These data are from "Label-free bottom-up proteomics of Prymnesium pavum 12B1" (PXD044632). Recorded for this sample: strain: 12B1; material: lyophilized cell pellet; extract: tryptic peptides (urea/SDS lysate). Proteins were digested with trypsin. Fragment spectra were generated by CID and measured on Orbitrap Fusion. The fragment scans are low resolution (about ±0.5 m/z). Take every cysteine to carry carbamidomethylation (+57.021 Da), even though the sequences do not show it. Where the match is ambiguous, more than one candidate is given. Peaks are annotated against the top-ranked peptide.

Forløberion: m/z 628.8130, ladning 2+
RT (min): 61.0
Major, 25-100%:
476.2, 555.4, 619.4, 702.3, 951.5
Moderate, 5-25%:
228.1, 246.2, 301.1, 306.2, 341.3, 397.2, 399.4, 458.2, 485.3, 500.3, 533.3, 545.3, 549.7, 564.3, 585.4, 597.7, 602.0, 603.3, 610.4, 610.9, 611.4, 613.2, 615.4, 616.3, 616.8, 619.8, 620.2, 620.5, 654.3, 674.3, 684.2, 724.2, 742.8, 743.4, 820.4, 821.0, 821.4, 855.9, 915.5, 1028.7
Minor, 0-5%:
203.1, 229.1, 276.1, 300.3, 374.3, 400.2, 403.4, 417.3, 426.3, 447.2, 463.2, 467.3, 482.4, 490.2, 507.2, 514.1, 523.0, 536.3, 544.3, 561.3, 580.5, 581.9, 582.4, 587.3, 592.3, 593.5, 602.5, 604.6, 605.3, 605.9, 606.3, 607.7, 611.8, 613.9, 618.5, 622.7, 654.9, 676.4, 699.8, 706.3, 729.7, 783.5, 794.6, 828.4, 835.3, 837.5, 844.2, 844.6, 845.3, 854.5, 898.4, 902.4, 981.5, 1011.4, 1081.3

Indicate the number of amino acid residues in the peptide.
12 amino acid residues.

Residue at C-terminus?
Arginine (R)

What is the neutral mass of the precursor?
By the relation M = (m/z − 1.00728) × 2, M is 1255.611 Da.

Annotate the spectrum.
y2 at 246.2 | y4 at 458.2 | y5 at 555.4 | y6 at 654.3 | y7 at 783.5 | y8 at 854.5 | y9 at 951.5 | y9(2+) at 476.2 | y10(2+) at 549.7 | b3 at 306.2 | b6 at 603.3 | b7 at 702.3 | p-H2O(2+) at 619.4

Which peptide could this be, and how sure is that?
SAFPAEVPPDAR, 0.99